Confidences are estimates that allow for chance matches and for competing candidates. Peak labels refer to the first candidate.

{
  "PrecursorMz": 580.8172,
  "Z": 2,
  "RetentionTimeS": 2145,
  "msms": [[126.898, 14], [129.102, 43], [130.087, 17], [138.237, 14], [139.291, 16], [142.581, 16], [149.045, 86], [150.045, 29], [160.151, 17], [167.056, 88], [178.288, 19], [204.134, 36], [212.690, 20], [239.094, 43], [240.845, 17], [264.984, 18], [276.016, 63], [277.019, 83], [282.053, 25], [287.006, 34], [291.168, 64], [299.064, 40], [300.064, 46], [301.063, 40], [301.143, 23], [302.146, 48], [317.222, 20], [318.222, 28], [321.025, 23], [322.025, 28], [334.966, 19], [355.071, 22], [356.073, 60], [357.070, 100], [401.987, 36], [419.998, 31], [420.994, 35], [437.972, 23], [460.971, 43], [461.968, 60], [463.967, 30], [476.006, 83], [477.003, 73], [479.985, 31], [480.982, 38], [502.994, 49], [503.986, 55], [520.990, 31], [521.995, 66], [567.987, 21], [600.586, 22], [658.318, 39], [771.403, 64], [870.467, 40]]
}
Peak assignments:
  129.102 y1-H2O
  130.087 y1-NH3
  204.134 y2
  291.168 y3
  658.318 b5
  771.403 b6
  870.467 b7
Sequences that fit:
#1 [Carbamidomethyl]-SIREDIVSGK (confidence 0.30)

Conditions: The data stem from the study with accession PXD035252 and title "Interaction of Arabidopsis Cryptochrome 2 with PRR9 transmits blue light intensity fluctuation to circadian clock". The sample analysed here came from Arabidopsis thaliana. Recorded for this sample: genotype: PRR9:PRR9-GFP transgenic; material: seedlings; treatment: blue light 40 µmol m-2 s-1; time: 5 h blue light from ZT0 (ZT5); medium: MS medium with 3% sucrose; extract: GFP-Trap immunoprecipitation of PRR9-GFP, on-bead trypsin digest. The proteins underwent trypsin digestion. Fragmentation: HCD; instrument: Orbitrap Fusion Lumos.